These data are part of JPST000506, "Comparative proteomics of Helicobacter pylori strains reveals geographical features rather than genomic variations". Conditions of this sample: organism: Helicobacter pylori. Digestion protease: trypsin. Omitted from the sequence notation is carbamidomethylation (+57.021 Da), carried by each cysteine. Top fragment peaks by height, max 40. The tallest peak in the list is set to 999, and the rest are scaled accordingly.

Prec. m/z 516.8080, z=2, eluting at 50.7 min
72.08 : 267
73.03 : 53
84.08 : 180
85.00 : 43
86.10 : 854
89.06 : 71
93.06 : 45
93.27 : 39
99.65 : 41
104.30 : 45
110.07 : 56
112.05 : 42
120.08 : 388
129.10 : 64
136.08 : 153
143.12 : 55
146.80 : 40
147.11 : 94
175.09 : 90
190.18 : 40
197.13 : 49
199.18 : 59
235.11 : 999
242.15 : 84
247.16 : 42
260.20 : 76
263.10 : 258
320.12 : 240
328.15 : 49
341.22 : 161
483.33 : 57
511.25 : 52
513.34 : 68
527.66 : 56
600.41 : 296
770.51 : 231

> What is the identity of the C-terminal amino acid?
It is lysine (K).

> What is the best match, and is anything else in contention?
#1 DFGIGALVLK (99%)

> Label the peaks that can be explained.
ion	m/z
a2	235.11
Imm-L/I	86.10
Imm-F	120.08
y6	600.41
Imm-V	72.08
b2	263.10
b3	320.12
y8	770.51
Imm-K-NH3	84.08
GALV internal	341.22
y1	147.11
IGA internal	242.15
y2	260.20
y1-H2O	129.10

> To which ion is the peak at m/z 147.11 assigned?
At m/z 147.11: y1, corresponding to the last residue (K), charge 1+.

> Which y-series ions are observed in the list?
y1, y2, y6 and y8.